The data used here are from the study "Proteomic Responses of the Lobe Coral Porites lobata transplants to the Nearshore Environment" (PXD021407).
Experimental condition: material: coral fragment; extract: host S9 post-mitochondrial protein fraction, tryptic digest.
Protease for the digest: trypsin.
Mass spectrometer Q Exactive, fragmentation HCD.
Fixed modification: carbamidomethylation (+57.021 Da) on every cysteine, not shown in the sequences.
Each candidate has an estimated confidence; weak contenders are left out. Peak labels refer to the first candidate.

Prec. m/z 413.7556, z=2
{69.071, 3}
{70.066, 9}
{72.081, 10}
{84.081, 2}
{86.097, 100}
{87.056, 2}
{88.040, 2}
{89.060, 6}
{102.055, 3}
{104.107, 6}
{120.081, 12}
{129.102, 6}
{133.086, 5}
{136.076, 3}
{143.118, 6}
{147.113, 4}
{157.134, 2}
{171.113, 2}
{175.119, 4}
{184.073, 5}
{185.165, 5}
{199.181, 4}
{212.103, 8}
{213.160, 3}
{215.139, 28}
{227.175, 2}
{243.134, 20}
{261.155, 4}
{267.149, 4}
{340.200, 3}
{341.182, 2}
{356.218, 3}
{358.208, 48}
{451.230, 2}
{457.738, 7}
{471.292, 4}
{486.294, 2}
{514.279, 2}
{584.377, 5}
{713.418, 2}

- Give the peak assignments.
  147.11 (y1 +K), 261.16 (y2 +N), 358.21 (y3 +P), 471.29 (y4 +I), 584.38 (y5 +L), 713.42 (y6 +E), 243.13 (b2 +IE), 356.22 (b3 +L), 129.10 (y1-H2O), 340.20 (y3-H2O), 341.18 (y3-NH3), 215.14 (a2), 199.18 (LI-CO internal), 212.10 (PN internal), 227.18 (LI internal), 70.07 (imm(P)), 84.08 (imm(K-NH3)), 86.10 (imm(L/I)), 87.06 (imm(N)), 102.06 (imm(E))

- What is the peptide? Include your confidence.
  IELIPNK
Est. probability: 99%

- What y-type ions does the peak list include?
  y1, y2, y3, y4, y5 and y6.

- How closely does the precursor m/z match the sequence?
  Since the calculated m/z is 413.7553, the error works out to +0.8 ppm.

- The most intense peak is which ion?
  mz=86.097; ion=imm(L/I); description=the immonium ion of leucine or isoleucine